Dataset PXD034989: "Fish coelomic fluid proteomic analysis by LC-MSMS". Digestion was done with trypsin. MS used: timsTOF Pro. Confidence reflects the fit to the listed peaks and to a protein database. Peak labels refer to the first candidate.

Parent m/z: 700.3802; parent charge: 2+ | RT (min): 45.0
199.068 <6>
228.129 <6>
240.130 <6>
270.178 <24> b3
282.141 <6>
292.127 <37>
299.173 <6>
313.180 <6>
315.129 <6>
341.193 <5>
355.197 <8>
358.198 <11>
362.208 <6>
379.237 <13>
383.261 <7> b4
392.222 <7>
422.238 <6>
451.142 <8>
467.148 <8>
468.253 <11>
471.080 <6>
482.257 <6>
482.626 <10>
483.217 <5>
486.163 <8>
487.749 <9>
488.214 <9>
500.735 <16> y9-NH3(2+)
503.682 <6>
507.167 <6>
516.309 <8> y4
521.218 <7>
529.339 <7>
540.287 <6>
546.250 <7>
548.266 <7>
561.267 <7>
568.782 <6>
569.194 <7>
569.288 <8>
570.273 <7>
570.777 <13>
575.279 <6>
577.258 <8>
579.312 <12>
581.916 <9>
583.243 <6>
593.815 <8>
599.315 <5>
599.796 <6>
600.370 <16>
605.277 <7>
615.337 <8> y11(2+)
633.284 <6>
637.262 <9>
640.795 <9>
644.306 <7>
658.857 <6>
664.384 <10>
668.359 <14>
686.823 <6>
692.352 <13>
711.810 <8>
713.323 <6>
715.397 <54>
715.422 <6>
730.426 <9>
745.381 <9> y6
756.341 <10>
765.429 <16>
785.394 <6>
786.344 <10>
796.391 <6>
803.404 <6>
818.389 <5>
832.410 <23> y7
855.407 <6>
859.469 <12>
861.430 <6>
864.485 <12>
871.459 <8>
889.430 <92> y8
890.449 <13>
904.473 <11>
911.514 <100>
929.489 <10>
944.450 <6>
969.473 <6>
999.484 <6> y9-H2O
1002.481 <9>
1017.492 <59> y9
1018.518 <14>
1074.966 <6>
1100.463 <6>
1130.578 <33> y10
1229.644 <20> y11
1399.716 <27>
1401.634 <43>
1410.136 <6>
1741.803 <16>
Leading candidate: AVVLQGSNDVELR
Match confidence: confident
Alternative assignments: none in contention
Mods: none | Chemical formula: C59H102N18O21 | Calculated monoisotopic mass: 1398.7467 Da | Share of listed intensity explained: 25% | Bond coverage: 7 of 12 | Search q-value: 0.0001 | Observed mass: 1398.746 Da